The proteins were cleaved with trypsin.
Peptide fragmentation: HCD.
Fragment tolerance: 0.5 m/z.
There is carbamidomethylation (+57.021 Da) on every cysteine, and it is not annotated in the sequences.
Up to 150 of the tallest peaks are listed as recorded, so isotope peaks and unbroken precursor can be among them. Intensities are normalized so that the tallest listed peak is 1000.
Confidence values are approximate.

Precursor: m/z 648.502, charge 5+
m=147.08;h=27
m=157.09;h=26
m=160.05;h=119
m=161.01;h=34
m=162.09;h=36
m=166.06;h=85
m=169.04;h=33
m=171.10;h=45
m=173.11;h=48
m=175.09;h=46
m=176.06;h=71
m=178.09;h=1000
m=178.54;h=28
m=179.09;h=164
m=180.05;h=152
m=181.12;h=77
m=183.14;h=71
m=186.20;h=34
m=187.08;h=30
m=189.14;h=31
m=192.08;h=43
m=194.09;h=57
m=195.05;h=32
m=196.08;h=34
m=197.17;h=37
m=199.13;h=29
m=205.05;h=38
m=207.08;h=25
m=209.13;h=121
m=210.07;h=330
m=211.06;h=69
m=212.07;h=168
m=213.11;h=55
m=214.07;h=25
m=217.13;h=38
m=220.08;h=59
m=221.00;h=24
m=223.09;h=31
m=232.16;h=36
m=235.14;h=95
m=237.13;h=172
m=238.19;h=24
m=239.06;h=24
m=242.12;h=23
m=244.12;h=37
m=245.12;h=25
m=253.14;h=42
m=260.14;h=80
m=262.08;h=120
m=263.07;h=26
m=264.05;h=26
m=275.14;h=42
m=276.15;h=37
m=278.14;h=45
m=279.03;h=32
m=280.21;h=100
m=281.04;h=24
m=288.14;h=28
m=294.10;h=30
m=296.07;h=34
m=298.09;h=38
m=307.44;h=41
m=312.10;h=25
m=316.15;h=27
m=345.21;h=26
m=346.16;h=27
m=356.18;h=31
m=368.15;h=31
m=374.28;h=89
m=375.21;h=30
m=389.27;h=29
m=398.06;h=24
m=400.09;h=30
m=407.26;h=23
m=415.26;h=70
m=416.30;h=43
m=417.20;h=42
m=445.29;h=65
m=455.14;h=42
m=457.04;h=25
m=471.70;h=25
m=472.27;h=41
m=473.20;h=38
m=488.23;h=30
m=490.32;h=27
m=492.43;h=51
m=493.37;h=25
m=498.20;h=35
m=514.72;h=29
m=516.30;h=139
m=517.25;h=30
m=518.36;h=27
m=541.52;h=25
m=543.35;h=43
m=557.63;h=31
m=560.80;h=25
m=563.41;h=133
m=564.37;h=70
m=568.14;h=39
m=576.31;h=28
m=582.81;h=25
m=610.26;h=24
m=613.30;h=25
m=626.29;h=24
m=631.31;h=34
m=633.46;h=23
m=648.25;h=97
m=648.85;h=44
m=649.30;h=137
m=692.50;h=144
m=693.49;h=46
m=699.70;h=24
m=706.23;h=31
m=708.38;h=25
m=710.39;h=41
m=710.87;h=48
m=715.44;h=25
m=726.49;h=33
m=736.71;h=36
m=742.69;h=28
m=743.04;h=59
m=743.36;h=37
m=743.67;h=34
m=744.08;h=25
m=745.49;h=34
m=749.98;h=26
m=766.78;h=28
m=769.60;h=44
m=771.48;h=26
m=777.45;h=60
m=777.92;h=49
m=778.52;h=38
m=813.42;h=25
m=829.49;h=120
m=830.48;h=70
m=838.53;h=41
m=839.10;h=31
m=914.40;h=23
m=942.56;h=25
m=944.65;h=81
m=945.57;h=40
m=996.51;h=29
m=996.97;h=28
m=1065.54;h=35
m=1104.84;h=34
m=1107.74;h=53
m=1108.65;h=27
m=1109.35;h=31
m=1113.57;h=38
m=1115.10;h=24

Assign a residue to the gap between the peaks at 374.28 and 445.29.
The separation is 71.01, consistent with alanine (A) at residue mass 71.04.

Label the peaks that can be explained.
237.13 b2 | 692.50 y6 | 516.30 b5 | 563.41 y5 | 209.13 a2 | 829.49 y7 | 374.28 b3 | 944.65 y8 | 830.48 y7 iso1 | 445.29 b4 | 492.43 y4 | 693.49 y6 iso1 | 945.57 y8 iso1 | 232.16 y2 | 726.49 b7 | 375.21 b3 iso1 | 517.25 b5 iso1 | 942.56 b9

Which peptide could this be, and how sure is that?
{"VHHAAPLSEAPHDDAHGNFQYDHEAFLGR": "99%"}

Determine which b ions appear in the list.
b2, b3, b4, b5, b7 and b9.

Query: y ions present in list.
y2, y4, y5, y6, y7 and y8.